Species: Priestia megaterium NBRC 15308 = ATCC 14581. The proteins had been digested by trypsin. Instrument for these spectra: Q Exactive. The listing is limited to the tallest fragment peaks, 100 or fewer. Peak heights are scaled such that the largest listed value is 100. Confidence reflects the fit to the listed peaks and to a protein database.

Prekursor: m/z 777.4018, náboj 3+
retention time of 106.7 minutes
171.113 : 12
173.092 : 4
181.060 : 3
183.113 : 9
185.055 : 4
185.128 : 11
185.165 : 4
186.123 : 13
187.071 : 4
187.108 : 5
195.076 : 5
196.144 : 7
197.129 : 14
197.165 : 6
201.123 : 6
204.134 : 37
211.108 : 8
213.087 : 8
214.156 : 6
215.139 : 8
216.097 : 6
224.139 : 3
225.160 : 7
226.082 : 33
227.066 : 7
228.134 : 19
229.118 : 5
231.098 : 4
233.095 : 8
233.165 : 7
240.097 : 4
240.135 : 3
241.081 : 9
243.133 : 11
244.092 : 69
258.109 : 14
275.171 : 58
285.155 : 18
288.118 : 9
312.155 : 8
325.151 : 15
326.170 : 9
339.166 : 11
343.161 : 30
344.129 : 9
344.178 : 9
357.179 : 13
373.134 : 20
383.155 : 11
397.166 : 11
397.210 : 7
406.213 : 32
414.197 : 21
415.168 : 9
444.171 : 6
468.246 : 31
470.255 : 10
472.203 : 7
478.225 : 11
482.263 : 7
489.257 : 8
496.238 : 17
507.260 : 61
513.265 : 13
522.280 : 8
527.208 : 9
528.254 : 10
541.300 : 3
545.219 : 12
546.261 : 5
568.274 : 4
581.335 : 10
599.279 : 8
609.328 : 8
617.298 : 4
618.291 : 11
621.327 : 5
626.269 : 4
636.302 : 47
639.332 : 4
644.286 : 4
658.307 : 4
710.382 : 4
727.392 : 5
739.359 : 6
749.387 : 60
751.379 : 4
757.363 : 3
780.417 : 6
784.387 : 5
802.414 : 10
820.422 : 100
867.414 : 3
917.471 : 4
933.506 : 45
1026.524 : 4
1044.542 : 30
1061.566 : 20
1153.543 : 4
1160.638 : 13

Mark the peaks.
204.134: y2 +GK
275.171: y3 +A
406.213: y4 +M
507.260: y5 +T
636.302: y6 +E
749.387: y7 +L
820.422: y8 +A
933.506: y9 +I
1061.566: y10 +Q
1160.638: y11 +V
171.113: b2 +GL
285.155: b3 +N
414.197: b4 +E
513.265: b5 +V
727.392: b7 +LT
186.123: y2-H2O
187.108: y2-NH3
618.291: y6-H2O
1044.542: y10-NH3
522.280: y10-H2O²⁺
397.166: b4-NH3
496.238: b5-NH3
609.328: b6-NH3
780.417: b8-H2O
1153.543: b11-NH3
173.092: int. TA
185.128: int. IA
187.071: int. AD
197.129: int. LT-H2O
201.123: int. EV-CO
211.108: int. EV-H2O
213.087: int. ET-H2O
215.139: int. LT
216.097: int. NE-CO
226.082: int. NE-H2O
228.134: int. LN
229.118: int. EV
231.098: int. ET
233.095: int. TM
240.097: int. QE-H2O
243.133: int. LE
244.092: int. NE
258.109: int. QE
288.118: int. TAD
325.151: int. NEV-H2O
339.166: int. LNE-H2O
343.161: int. NEV
357.179: int. LNE
373.134: int. DQE
444.171: int. ADQE
472.203: int. DQEV

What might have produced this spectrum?
GLNEVLTADQEVQIALETMAGK
P(correct): 0.99

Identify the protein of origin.
Probable endonuclease 4 (nfo, A0A0B6AJY7), residues 129 to 150.